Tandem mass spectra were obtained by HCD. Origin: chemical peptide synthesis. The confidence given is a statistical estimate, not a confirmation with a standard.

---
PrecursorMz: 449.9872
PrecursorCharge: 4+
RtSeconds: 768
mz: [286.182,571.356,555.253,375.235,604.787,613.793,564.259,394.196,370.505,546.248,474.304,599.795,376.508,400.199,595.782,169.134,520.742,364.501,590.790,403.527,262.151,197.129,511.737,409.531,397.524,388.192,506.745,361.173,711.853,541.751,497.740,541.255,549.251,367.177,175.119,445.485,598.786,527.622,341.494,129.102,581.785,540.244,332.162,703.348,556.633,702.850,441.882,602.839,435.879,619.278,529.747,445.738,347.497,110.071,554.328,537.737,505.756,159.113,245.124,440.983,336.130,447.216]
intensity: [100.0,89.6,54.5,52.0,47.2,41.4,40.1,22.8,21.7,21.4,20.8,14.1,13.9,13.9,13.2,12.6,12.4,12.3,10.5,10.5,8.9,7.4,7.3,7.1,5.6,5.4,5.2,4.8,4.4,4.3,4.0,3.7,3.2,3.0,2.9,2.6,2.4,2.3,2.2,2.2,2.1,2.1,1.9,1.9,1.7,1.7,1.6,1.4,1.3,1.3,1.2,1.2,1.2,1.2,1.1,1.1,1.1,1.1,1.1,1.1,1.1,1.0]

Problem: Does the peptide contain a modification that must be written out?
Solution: No, there is none to report.

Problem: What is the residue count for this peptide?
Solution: Peptide length = 15 residues.

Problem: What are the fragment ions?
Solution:
- 175.119: y1
- 262.151: y2
- 375.235: y3
- 474.304: y4
- 571.356: y5
- 286.182: y5(2+)
- 527.622: y13(3+)
- 556.633: y14(3+)
- 520.742: b8(2+)
- 347.497: b8(3+)
- 564.259: b9(2+)
- 376.508: b9(3+)
- 613.793: b10(2+)
- 409.531: b10(3+)
- 441.882: b11(3+)
- 711.853: b12(2+)
- 245.124: y2-17
- 554.328: y5-17
- 336.130: b3-18
- 511.737: b8-18(2+)
- 555.253: b9-18(2+)
- 604.787: b10-18(2+)
- 702.850: b12-18(2+)
- 445.485: precursor-18(4+)
- 169.134: internal-VP-28
- 197.129: internal-VP
- 110.071: imm(H)
- 445.738: precursor-18(4+) iso1
- 703.348: b12-18(2+) iso1

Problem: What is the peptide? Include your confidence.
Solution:
1. ESHQHRQHSVPVISR [very strong, 99%]

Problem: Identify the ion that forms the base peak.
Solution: The peak at m/z 286.182 belongs to y5(2+), i.e. the last 5 residues (PVISR), charge 2+.

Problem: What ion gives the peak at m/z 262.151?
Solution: m/z 262.151 corresponds to y2, i.e. the last 2 residues (SR), charge 1+.